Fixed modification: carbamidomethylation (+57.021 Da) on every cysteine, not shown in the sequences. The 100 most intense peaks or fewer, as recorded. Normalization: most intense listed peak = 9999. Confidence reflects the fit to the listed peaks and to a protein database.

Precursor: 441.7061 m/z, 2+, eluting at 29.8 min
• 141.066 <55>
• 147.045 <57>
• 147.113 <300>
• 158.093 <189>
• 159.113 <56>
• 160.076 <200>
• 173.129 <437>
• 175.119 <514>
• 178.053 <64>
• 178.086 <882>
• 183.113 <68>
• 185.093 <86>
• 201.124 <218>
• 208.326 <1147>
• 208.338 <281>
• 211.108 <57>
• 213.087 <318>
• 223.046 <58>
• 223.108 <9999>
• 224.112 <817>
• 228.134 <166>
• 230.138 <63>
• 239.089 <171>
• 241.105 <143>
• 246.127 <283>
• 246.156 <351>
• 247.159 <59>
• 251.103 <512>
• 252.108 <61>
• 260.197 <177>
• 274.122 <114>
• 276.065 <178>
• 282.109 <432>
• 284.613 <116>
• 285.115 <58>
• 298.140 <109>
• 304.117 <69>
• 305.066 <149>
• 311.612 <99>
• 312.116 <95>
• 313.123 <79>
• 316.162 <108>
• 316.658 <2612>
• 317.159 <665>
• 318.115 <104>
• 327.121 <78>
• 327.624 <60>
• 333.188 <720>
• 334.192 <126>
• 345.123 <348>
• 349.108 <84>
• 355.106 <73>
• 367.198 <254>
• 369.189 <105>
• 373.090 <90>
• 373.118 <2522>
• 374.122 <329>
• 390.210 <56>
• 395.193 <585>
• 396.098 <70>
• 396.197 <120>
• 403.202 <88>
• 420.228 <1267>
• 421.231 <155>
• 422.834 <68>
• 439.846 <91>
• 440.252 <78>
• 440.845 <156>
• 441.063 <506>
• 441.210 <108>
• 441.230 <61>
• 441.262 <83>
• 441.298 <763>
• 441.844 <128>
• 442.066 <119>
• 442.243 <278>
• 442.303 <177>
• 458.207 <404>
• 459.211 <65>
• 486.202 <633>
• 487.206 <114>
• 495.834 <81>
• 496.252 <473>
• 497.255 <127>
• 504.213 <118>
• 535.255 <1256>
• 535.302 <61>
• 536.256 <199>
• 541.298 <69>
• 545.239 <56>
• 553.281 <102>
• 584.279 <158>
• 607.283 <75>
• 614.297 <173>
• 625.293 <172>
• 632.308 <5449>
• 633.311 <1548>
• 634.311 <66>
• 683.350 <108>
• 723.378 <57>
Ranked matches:
* SYPDCIK (0.98)
PTMs: only the fixed ones; Formula: C38H59N9O13S; Calculated monoisotopic mass: 881.3953 Da; Share of listed intensity explained: 68%
Peaks accounted for: y1 147.11 | internal-PD-CO 185.09 | internal-PD 213.09 | a2 223.11 | a2 iso1 224.11 | internal-CI-CO 246.13 | b2 251.10 | b2 iso1 252.11 | y2 260.20 | internal-CI 274.12 | internal-DC 276.07 | y5^2 316.66 | y5^2 iso1 317.16 | internal-PDC 373.12 | internal-PDC iso1 374.12 | y3-NH3 403.20 | y3 420.23 | y3 iso1 421.23 | internal-PDCI 486.20 | internal-PDCI iso1 487.21 | y4 535.26 | y4 iso1 536.26 | y5-H2O 614.30 | y5 632.31 | y5 iso1 633.31 | y5 iso2 634.31

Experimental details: Taxon: Mus musculus. The protease used was trypsin. Run on Q Exactive HF, fragmented with HCD.